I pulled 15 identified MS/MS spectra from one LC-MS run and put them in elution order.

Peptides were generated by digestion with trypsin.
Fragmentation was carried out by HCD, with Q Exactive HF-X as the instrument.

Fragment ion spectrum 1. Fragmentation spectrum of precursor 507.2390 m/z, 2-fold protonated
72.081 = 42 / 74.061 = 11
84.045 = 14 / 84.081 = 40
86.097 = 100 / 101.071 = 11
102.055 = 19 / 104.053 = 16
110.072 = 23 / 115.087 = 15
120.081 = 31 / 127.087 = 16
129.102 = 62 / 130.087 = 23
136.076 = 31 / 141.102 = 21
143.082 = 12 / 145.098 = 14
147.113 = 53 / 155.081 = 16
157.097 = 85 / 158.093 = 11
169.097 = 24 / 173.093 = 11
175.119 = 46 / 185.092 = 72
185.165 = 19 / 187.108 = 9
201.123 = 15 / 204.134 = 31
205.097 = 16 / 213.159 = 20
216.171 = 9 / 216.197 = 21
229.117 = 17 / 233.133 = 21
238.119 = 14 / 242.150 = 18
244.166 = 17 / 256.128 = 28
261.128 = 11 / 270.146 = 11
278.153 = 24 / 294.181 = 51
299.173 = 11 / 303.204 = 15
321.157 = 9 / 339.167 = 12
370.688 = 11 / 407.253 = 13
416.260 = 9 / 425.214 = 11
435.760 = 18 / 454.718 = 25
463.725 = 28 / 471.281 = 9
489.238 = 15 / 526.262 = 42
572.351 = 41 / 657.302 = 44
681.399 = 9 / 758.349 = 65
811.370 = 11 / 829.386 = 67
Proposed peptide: SPATMTSYR
Conf.: 0.99
Other possibilities: none close
Mods: none
Precursor error: -1.3 ppm
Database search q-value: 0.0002
Observed mass: 1012.463 Da
Peak annotations:
  157.10 a2
  185.09 b2
  829.39 y7
  758.35 y6
  175.12 y1
  657.30 y5
  526.26 y4
  136.08 imm(Y)
  463.73 y8^2+
  256.13 b3
  454.72 y8-H2O^2+
  104.05 imm(M)
  238.12 b3-H2O
  339.17 b4-H2O
  74.06 imm(T)
  425.21 y3
  811.37 y7-H2O
  270.15 int PAT
  158.09 y1-NH3
  321.16 y2-NH3

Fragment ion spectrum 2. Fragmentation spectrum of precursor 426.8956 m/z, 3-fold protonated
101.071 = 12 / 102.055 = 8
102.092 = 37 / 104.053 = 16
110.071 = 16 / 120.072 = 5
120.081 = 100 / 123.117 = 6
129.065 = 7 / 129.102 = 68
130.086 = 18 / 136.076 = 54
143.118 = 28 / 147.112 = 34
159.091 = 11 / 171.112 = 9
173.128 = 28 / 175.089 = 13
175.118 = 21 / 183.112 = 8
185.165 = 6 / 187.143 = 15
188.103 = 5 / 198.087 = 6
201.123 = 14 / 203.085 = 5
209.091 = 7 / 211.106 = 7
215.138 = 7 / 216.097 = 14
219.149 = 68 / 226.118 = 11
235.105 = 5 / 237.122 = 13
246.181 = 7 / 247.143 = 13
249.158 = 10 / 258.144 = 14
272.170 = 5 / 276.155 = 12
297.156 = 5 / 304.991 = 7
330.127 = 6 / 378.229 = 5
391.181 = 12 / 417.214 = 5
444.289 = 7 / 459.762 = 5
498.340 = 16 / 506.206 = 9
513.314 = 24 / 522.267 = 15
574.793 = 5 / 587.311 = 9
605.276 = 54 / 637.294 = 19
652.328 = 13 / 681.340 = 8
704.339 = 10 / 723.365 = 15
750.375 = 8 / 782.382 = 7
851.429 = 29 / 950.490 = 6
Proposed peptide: LNTVTLDSC(+57.02)KK
Conf.: 0.90
Other possibilities: none close
Mods: carbamidomethylation on C9
Precursor error: +0.0 ppm
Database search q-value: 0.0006
Observed mass: 1277.665 Da
Peak annotations:
  129.10 y1-H2O
  147.11 y1
  851.43 y7
  637.29 y5
  130.09 y1-NH3
  522.27 y4
  750.38 y6
  211.11 b2-NH3
  950.49 y8
  417.21 y7-H2O^2+

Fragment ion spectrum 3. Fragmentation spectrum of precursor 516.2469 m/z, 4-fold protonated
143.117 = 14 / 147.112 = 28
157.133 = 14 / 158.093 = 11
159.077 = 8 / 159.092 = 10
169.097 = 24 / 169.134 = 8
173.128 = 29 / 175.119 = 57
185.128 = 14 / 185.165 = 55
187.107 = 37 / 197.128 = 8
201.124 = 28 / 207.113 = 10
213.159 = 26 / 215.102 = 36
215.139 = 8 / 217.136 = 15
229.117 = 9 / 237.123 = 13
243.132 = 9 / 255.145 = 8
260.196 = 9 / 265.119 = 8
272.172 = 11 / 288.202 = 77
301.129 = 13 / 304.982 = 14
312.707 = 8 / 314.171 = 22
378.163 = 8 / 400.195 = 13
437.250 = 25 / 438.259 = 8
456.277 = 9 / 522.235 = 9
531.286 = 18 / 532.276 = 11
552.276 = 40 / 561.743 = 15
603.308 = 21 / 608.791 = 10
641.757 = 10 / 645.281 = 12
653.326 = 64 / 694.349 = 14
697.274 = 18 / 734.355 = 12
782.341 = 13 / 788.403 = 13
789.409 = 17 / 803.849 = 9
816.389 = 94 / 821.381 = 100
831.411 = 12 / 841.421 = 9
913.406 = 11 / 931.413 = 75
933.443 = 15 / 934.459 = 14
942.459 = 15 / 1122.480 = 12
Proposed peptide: VLKDPVQC(+57.02)PNEHYFC(+57.02)R
Conf.: 0.90
Other possibilities: none close
Mods: carbamidomethylation on C8 and carbamidomethylation on C15
Precursor error: +1.2 ppm
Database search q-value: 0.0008
Observed mass: 2060.958 Da
Peak annotations:
  175.12 y1
  185.17 a2
  213.16 b2
  697.27 y10-NH3^2+
  561.74 y8^2+
  782.34 y5
  1122.48 y8
  645.28 y4
  158.09 y1-NH3
  641.76 y9^2+
  456.28 b4
  803.85 y12^2+
Likely co-fragmented peptide: VDYTDYVR, 2+, precursor 515.75. Ions: b2 215.10, b3 378.16, y3 437.25, y4 552.28, y5 653.33, y6 816.39, y7 931.41

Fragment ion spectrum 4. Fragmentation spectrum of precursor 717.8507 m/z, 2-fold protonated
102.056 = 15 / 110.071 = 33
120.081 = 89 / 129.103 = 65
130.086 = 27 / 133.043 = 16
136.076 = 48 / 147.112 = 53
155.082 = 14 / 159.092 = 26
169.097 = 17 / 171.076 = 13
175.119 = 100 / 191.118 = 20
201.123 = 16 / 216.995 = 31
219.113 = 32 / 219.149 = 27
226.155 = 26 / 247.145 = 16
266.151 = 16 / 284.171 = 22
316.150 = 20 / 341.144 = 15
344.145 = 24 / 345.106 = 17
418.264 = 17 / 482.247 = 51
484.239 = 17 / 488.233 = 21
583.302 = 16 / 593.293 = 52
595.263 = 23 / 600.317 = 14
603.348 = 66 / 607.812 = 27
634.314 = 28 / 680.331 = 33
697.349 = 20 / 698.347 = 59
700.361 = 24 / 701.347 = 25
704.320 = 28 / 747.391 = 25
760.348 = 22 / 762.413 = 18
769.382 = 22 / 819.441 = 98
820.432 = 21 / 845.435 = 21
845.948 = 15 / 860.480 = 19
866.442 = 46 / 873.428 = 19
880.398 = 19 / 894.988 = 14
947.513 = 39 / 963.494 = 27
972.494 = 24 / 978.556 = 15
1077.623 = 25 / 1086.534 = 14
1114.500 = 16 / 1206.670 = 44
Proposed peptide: ASGGDDIGGMGVASIK
Conf.: 0.90
Other possibilities: none close
Mods: none
Precursor error: +3.3 ppm
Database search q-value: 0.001
Observed mass: 1433.687 Da
Peak annotations:
  819.44 y9
  129.10 y1-H2O
  147.11 y1
  130.09 y1-NH3
  762.41 y8
  418.26 y4

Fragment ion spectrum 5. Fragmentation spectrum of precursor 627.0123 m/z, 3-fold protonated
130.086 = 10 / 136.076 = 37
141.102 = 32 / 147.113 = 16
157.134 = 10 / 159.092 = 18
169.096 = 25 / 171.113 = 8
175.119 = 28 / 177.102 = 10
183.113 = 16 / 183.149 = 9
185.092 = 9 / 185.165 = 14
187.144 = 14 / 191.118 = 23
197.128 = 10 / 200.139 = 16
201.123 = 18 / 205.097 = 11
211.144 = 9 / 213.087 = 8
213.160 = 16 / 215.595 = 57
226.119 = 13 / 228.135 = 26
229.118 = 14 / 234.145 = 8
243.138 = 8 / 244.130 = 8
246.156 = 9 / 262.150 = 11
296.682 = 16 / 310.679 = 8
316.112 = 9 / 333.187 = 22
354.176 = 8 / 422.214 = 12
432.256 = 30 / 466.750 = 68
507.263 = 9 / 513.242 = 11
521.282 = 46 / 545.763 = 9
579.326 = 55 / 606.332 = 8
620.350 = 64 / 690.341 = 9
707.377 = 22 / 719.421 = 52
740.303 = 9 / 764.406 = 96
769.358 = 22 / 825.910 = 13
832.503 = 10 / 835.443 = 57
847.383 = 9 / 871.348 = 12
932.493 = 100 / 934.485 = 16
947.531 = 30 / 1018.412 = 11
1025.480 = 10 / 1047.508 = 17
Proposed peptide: LGHNVVVLDPAGQFVASR
Conf.: 0.99
Other possibilities: none close
Mods: none
Precursor error: +2.1 ppm
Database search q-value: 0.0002
Observed mass: 1878.015 Da
Peak annotations:
  932.49 y9
  764.41 y7
  466.75 y9^2+
  620.35 b6
  835.44 y8
  579.33 y5
  719.42 b7
  521.28 b5
  141.10 int PA-CO
  432.26 y4
  947.53 b9
  175.12 y1
  169.10 int PA
  707.38 y6
  333.19 y3
  201.12 int LD-CO
  213.16 int VL
  229.12 int LD
  185.17 int VL-CO
  226.12 int PAG
  422.21 b4
  262.15 y2
  832.50 b8
  185.09 int DP-CO
  310.68 b6^2+
  171.11 b2
  213.09 int DP
  354.18 int PAGQ

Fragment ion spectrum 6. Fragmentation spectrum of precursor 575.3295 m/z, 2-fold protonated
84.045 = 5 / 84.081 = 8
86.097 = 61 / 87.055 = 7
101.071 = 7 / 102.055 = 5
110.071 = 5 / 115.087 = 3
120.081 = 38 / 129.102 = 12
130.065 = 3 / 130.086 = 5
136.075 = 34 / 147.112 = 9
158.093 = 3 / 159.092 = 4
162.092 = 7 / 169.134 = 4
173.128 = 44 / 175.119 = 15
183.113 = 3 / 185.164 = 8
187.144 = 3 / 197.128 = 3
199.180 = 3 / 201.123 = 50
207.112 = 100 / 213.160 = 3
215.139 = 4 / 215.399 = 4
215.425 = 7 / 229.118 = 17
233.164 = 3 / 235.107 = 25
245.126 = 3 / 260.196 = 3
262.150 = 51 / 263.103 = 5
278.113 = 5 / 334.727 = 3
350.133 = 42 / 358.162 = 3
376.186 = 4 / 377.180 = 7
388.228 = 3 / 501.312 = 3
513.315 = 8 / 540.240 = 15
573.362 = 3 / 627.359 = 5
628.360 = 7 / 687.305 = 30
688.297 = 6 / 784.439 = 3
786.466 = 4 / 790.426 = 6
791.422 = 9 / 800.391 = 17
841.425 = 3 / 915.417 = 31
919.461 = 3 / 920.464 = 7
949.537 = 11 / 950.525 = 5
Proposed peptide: TVYNVLELAK
Conf.: 0.90
Other possibilities: none close
Mods: none
Precursor error: +0.3 ppm
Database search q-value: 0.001
Observed mass: 1148.644 Da
Peak annotations:
  86.10 imm(L/I)
  201.12 b2
  173.13 a2
  136.08 imm(Y)
  129.10 y1-H2O
  949.54 y8
  147.11 y1
  84.08 imm(K-NH3)
  377.18 int VYN
  87.06 imm(N)
  84.05 imm(E-H2O)
  102.06 imm(E)
  130.09 y1-NH3
  786.47 y7
  573.36 y5
  183.11 b2-H2O

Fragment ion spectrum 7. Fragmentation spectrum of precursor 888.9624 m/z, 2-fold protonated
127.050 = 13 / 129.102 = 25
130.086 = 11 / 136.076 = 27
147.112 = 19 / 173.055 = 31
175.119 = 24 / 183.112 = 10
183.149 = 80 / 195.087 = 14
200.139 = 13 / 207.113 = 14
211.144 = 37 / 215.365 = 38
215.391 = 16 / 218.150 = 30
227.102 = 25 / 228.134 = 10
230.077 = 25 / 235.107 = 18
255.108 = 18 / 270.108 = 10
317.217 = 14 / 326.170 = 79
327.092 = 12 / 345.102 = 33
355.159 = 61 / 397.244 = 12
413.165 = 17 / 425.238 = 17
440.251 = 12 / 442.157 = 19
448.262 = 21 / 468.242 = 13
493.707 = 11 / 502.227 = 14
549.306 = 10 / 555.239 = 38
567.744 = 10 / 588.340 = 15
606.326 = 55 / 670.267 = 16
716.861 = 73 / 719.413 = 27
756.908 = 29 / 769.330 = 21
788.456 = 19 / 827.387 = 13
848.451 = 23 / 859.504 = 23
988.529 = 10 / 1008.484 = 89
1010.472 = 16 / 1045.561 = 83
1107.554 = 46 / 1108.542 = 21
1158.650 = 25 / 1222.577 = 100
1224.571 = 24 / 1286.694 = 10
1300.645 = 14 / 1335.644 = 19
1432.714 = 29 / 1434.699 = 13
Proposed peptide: YTPEQIGEATVTALQR
Conf.: 0.99
Other possibilities: none close
Mods: none
Precursor error: +2.7 ppm
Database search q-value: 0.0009
Observed mass: 1775.910 Da
Peak annotations:
  1045.56 y10
  756.91 y14^2+
  136.08 imm(Y)
  1158.65 y11
  175.12 y1
  859.50 y8
  788.46 y7
  588.34 y5
  988.53 y9
  1286.69 y12
Likely co-fragmented peptide: GDGDPIDVC(+57.02)EIGTMVAK, 2+, precursor 888.91. Ions: y1 147.11, b2 173.06, y2 218.15, b3 230.08, y3 317.22, b4 345.10, b5 442.16, y5 549.31, b6 555.24, y6 606.33, b7 670.27, y7 719.41, b8 769.33, y8 848.45, y9 1008.48, y10 1107.55, y11 1222.58, y13 1432.71

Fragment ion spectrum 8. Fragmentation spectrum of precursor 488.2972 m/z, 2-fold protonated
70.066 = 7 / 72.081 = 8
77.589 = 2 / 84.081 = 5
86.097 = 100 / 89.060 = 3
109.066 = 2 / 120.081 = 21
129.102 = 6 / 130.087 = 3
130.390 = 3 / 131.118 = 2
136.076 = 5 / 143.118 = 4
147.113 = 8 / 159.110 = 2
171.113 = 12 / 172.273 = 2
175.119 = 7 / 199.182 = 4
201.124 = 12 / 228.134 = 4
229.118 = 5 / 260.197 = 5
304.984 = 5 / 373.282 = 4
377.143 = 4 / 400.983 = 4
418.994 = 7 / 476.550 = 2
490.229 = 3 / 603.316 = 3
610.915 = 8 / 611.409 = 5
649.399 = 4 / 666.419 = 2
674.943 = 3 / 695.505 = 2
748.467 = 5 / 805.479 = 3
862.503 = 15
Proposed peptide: LGGFDILLK
Conf.: 0.99
Other possibilities: none close
Mods: none
Precursor error: -0.2 ppm
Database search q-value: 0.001
Observed mass: 974.580 Da
Peak annotations:
  86.10 imm(L/I)
  120.08 imm(F)
  862.50 y8
  201.12 int DI-CO
  171.11 b2
  147.11 y1
  129.10 y1-H2O
  748.47 y6
  84.08 imm(K-NH3)
  260.20 y2
  229.12 int DI
  228.13 b3
  373.28 y3
  143.12 a2
  377.14 int GGFD
  130.09 y1-NH3
  490.23 b5
  603.32 b6
  805.48 y7

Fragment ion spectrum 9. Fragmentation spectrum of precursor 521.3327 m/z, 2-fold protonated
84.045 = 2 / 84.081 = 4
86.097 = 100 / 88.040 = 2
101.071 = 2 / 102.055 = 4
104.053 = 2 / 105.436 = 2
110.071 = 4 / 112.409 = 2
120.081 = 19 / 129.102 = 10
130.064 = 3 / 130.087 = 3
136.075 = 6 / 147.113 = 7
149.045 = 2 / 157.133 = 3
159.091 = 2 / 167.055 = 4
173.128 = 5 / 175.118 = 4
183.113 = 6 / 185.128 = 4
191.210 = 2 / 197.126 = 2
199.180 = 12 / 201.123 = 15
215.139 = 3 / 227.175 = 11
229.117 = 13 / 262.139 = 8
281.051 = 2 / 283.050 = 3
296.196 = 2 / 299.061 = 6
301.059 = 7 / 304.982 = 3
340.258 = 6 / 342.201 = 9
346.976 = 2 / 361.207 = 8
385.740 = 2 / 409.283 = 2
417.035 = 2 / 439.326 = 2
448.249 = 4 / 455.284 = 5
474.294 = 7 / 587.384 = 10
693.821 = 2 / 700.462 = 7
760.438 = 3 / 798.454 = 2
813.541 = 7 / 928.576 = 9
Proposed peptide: IDIIILVDK
Conf.: 0.99
Other possibilities: none close
Mods: none
Precursor error: +2.6 ppm
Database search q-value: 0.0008
Observed mass: 1040.651 Da
Peak annotations:
  86.10 imm(L/I)
  201.12 a2
  229.12 b2
  199.18 int II-CO
  227.18 int II
  129.10 y1-H2O
  928.58 y8
  342.20 b3
  262.14 y2
  361.21 y3
  700.46 y6
  474.29 y4
  147.11 y1
  813.54 y7
  340.26 int III
  455.28 b4
  84.08 imm(K-NH3)
  130.09 y1-NH3
  88.04 imm(D)
  439.33 int IILV

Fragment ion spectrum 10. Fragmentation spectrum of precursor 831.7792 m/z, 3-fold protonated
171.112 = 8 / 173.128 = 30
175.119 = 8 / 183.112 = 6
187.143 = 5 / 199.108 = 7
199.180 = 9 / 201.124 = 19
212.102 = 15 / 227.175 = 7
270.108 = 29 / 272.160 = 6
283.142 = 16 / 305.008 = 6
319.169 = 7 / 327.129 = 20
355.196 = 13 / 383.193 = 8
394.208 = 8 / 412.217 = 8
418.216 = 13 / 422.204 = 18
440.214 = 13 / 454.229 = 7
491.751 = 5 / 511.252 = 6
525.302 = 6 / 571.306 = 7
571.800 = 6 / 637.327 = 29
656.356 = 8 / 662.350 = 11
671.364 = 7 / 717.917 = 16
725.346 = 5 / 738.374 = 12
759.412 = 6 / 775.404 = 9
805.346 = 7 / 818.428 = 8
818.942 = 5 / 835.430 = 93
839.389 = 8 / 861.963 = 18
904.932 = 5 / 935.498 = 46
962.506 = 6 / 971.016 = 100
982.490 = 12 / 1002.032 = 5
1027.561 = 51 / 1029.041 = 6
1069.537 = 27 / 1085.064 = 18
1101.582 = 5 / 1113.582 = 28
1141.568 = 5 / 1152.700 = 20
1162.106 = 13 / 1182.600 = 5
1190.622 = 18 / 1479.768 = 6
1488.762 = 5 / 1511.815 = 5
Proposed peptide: LGPGDIAFSRPVTISFPTPTYTR
Conf.: 0.99
Other possibilities: none close
Mods: none
Precursor error: +3.8 ppm
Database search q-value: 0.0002
Observed mass: 2492.316 Da
Peak annotations:
  971.02 y17^2+
  835.43 y7
  1027.56 y18^2+
  935.50 y16^2+
  173.13 int VT-CO
  270.11 int PGD
  637.33 y5
  1113.58 y20^2+
  1069.54 y9
  327.13 int GPGD
  201.12 int VT
  1085.06 y19^2+
  1190.62 y22^2+
  422.20 b5-H2O
  861.96 y15^2+
  212.10 int GPG
  440.21 b5
  1162.11 y21^2+
  418.22 y7^2+
  982.49 y8
  738.37 y6
  175.12 y1
  171.11 b2
  656.36 b13^2+
  412.22 a5
  383.19 int PGDI
  454.23 int PGDIA
  319.17 y5^2+
  199.11 int PT
  962.51 y17-NH3^2+
  183.11 int VT-H2O
  1479.77 y13
  1511.82 b15
  491.75 y8^2+
  1182.60 y10

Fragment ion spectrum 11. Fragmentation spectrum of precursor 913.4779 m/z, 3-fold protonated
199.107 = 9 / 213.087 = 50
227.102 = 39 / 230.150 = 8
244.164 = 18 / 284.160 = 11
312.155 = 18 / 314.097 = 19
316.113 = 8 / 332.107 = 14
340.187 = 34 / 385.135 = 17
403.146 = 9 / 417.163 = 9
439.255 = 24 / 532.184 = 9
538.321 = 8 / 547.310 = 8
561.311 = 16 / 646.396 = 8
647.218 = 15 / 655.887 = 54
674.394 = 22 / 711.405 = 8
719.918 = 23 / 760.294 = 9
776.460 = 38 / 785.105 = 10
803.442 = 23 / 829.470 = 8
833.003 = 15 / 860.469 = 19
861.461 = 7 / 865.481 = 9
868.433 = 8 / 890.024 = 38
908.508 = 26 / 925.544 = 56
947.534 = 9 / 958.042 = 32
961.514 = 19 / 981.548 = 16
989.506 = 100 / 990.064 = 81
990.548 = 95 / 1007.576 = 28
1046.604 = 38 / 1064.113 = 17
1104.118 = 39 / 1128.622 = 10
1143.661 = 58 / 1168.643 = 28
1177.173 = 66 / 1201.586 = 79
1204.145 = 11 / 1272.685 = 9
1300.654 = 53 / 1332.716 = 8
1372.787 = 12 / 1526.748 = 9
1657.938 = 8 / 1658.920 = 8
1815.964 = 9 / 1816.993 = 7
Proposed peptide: DDTAEDIEANLLQPAGVQLRPAVFR
Conf.: 0.90
Other possibilities: none close
Mods: none
Precursor error: +3.1 ppm
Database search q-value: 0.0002
Observed mass: 2737.412 Da
Peak annotations:
  990.06 y18^2+
  925.54 y17^2+
  655.89 y12^2+
  1104.12 y20^2+
  776.46 y14^2+
  890.02 y16^2+
  1046.60 y19^2+
  1168.64 y21^2+
  719.92 y13^2+
  314.10 b3-H2O
  385.14 b4-H2O
  981.55 y18-NH3^2+
  647.22 b6
  833.00 y15^2+
  332.11 b3
  403.15 b4
  532.18 b5
  760.29 b7
  417.16 int DTAE
  316.11 int AED
  711.41 y13-NH3^2+

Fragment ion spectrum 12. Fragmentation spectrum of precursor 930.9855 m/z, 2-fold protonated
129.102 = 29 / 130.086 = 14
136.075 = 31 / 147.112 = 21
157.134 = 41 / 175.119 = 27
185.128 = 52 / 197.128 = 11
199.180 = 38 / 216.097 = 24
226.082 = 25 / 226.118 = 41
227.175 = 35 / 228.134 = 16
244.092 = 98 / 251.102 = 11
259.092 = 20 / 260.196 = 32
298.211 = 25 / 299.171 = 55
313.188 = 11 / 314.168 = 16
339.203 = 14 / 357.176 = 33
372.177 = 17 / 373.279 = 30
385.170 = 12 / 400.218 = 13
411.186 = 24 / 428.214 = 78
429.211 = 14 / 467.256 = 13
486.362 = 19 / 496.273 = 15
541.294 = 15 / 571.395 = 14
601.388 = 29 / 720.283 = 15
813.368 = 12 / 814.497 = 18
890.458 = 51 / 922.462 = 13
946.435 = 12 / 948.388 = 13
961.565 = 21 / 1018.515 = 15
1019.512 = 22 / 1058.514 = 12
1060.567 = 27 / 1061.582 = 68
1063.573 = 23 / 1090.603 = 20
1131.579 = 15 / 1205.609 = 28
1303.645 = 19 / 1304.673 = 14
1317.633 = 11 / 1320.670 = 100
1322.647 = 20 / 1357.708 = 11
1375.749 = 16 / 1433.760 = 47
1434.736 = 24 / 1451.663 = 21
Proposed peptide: ALNEIDDEFNVDIILK
Conf.: 0.99
Other possibilities: none close
Mods: none
Precursor error: +2.6 ppm
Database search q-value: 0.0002
Observed mass: 1859.956 Da
Peak annotations:
  1320.67 y11
  428.21 b4
  299.17 b3
  185.13 b2
  1433.76 y12
  157.13 a2
  357.18 int LNE
  260.20 y2
  373.28 y3
  129.10 y1-H2O
  601.39 y5
  411.19 b4-NH3
  147.11 y1
  961.57 y8
  1090.60 y9
  486.36 y4
  1303.65 y11-NH3
  814.50 y7
  541.29 b5
  130.09 y1-NH3
  400.22 a4
  922.46 prec-NH3^2+

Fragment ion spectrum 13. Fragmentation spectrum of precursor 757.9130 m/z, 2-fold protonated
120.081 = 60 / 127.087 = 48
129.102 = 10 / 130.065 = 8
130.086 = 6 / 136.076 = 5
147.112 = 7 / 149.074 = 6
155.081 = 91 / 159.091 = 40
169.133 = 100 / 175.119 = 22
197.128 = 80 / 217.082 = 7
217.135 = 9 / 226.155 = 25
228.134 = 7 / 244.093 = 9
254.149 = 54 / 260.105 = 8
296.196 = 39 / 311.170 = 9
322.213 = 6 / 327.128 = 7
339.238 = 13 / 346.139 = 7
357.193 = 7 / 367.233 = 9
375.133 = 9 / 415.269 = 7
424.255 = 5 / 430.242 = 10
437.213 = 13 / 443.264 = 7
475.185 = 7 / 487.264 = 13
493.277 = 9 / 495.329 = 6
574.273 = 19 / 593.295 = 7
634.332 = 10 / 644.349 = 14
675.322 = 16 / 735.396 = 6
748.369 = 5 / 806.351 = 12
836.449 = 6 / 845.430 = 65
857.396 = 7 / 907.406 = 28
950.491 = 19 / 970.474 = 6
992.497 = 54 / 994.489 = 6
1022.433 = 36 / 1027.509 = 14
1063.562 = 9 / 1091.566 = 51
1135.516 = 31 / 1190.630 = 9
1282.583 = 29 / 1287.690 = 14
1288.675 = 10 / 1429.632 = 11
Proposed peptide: GGIPVVFPNFGPWK
Conf.: 0.99
Other possibilities: none close
Mods: none
Precursor error: +2.2 ppm
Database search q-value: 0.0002
Observed mass: 1513.811 Da
Peak annotations:
  845.43 y7
  120.08 imm(F)
  992.50 y8
  1091.57 y9
  159.09 imm(W)
  296.20 int PVV
  644.35 y11^2+
  1287.69 y11
  487.26 y4
  430.24 y3
  634.33 y5
  129.10 y1-H2O
  367.23 int GIPV
  1190.63 y10
  228.13 b3
  443.26 int PVVF
  147.11 y1
  130.09 y1-NH3
  424.26 b5
  748.37 y6

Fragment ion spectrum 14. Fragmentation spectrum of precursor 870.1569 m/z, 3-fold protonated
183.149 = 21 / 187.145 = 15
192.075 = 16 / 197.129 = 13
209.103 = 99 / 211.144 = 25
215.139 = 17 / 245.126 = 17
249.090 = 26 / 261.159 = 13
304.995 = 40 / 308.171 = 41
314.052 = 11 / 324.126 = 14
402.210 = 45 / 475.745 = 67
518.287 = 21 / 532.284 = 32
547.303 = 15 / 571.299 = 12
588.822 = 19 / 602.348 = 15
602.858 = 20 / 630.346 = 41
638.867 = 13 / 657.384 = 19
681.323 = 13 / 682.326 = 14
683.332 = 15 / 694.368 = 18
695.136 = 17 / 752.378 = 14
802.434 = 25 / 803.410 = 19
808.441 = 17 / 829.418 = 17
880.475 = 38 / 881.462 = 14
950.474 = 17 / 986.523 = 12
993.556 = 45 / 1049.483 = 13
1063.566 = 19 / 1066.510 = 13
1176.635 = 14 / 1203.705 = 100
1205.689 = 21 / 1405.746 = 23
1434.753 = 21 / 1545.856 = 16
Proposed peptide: AHVTSVAHFILTQPLLSFVISEAK
Conf.: 0.90
Other possibilities: none close
Mods: none
Precursor error: +2.5 ppm
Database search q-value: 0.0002
Observed mass: 2607.449 Da
Peak annotations:
  1203.71 y11
  209.10 b2
  475.75 b9^2+
  402.21 b8^2+
  993.56 y9
  630.35 b12-H2O^2+
  308.17 b3
  880.48 y8
  532.28 b10^2+
  211.14 int PL
  1405.75 b13
  183.15 int PL-CO
  803.41 b8
  1063.57 b10
  657.38 y12-H2O^2+
  588.82 b11^2+
  694.37 b13-H2O^2+
  950.47 b9
  808.44 b15^2+
  215.14 int LT
  1545.86 y14
  602.35 y11^2+
  547.30 y5
  1176.64 b11
  261.16 int FI
  197.13 int LT-H2O

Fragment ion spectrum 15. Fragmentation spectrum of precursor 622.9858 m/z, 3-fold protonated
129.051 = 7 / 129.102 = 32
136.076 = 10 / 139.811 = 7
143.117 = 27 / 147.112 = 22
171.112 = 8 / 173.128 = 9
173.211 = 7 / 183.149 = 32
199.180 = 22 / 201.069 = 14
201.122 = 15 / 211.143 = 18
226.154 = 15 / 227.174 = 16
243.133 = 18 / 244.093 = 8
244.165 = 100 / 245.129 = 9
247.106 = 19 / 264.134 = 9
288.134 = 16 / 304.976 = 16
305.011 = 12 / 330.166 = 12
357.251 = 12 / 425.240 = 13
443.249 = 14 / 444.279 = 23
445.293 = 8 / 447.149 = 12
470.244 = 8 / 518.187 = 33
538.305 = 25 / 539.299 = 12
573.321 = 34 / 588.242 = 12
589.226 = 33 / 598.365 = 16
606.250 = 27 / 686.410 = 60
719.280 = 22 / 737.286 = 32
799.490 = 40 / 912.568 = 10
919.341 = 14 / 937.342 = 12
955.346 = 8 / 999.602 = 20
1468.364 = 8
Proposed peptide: QYGDAAMMSLILESLPK
Conf.: 0.99
Other possibilities: none close
Mods: none
Precursor error: +4.7 ppm
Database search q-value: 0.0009
Observed mass: 1865.936 Da
Peak annotations:
  244.17 y2
  686.41 y6
  799.49 y7
  573.32 y5
  589.23 b6-NH3
  518.19 b5-NH3
  129.10 y1-H2O
  183.15 int LP-CO
  737.29 b7
  606.25 b6
  444.28 y4
  147.11 y1
  719.28 b7-H2O
  199.18 int LI-CO
  999.60 y9
  211.14 int LP
  243.13 int LE
  227.17 int LI
  201.12 int SL
  226.15 y2-H2O
  443.25 int ILES
  330.17 int LES
  588.24 b6-H2O
  357.25 y3
  447.15 b4-NH3
  937.34 b9-H2O
  136.08 imm(Y)
  912.57 y8
  264.13 a2
  173.13 int SL-CO
  244.09 int GDA
  955.35 b9